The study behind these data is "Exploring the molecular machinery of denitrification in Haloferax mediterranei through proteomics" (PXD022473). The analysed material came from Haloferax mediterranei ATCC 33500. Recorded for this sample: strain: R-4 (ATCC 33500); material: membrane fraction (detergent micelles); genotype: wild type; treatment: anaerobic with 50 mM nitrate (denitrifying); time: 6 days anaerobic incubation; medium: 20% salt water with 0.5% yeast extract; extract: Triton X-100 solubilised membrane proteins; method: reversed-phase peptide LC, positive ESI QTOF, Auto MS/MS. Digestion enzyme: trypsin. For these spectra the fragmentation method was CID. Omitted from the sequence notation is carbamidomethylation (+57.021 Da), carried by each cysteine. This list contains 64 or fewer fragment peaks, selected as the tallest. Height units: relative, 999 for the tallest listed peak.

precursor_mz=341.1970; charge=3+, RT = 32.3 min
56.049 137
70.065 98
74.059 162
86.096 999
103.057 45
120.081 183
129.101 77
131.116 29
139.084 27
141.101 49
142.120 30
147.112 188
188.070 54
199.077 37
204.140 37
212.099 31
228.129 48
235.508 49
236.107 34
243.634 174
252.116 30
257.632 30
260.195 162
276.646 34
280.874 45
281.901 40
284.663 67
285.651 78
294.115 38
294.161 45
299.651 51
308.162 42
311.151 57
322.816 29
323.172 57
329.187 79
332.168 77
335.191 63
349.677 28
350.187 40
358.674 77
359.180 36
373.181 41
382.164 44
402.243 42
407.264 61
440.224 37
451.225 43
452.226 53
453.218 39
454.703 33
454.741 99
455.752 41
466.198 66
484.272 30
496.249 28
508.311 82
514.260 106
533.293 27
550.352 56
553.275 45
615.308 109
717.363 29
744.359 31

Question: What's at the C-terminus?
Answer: Lysine, written K.

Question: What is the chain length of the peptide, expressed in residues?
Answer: Its length is 8 residues.

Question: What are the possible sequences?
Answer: IRDETFIK
ID confidence: good, 90%
Lower-ranked matches: none

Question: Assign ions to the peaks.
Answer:
74.059	y1^2
86.096	imm. L/I
120.081	imm. F
129.101	y1-H2O
147.112	y1
204.140	y3^2
257.632	b4^2
260.195	y2
299.651	b5-NH3^2
308.162	b5^2
335.191	parent-H2O^3
373.181	b6-NH3^2
407.264	y3
454.741	y7^2
496.249	b4-H2O
508.311	y4
514.260	b4
615.308	b5
744.359	b6-H2O

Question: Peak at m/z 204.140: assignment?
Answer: At m/z 204.140: y3^2, corresponding to the last 3 residues (FIK), charge 2+.

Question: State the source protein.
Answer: Acyl-CoA dehydrogenase (acd, I3R3Q8), residues 308 to 315.